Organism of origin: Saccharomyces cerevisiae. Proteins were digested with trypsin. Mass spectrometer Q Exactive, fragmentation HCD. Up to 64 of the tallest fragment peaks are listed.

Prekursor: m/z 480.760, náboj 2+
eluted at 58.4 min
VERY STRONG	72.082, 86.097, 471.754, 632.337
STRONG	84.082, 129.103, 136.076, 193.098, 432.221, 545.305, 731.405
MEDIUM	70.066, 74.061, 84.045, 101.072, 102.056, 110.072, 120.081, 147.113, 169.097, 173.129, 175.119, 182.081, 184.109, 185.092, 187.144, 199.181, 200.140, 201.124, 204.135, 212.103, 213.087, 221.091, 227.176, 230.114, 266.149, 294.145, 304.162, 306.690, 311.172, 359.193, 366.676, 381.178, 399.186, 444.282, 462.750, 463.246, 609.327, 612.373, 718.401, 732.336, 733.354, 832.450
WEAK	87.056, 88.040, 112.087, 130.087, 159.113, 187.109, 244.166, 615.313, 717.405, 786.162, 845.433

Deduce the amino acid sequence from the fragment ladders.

The uncharged mass of the precursor at m/z 480.760 (2+) is 959.505 Da.

y ions in order from the C-terminus, measured from water plus a proton (19.018):
y1 175.119: +156.101 = R
y2 304.162: +129.043 = E
y3 432.221: +128.059 = Q
y4 545.305: +113.084 = L/I
y5 632.337: +87.032 = S
y6 731.405: +99.068 = V
y7 832.450: +101.045 = T
MH+ exceeds the last y ion by 128.06, corresponding to Q

Matched to QTVSLQER, 959.504 Da calc. Note that the steps do not separate L from I.

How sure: 0.99
Peak assignments:
72.082,V immonium
74.061,T immonium
84.045,E-H2O immonium
86.097,L/I immonium
101.072,a1
102.056,E immonium
112.087,R-NH3 immonium
159.113,internal VS-CO
169.097,internal VS-H2O
173.129,internal TV-CO
175.119,y1
187.109,internal VS
201.124,internal TV
212.103,b2-H2O
213.087,b2-NH3
230.114,b2
304.162,y2
311.172,b3-H2O
399.186,b4-NH3
432.221,y3
471.754,precursor-H2O++
545.305,y4
615.313,y5-NH3
632.337,y5
731.405,y6
832.450,y7